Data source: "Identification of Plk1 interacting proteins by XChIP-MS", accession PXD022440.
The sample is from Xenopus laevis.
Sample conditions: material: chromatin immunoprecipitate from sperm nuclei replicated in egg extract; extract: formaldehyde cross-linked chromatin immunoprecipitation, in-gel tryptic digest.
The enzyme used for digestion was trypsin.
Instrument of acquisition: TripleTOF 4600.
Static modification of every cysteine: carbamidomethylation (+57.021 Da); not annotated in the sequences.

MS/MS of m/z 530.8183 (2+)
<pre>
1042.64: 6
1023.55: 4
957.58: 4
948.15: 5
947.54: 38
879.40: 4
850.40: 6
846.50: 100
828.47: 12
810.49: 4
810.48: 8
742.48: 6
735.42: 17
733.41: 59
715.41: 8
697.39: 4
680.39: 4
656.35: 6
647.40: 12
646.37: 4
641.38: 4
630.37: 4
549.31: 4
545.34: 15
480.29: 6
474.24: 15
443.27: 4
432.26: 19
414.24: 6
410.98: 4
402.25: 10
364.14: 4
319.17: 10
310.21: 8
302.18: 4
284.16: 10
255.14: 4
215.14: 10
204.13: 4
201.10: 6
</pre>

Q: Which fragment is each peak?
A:
y2 +GK 204.13
y3 +D 319.17
y5 +LL 545.34
y6 +T 646.37
y7 +S 733.41
y8 +L 846.50
y9 +T 947.54
b2 +LT 215.14
b7 742.48
y4-H2O 414.24
y7-H2O 715.41
y8-H2O 828.47
b3-H2O 310.21
int(TLS-H2O) 284.16
int(TLS) 302.18

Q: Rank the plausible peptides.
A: LTLSTLLDGK
Match probability: 99%

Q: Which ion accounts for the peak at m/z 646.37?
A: The ion at m/z 646.37 is y6, corresponding to the last 6 residues (TLLDGK), charge 1+.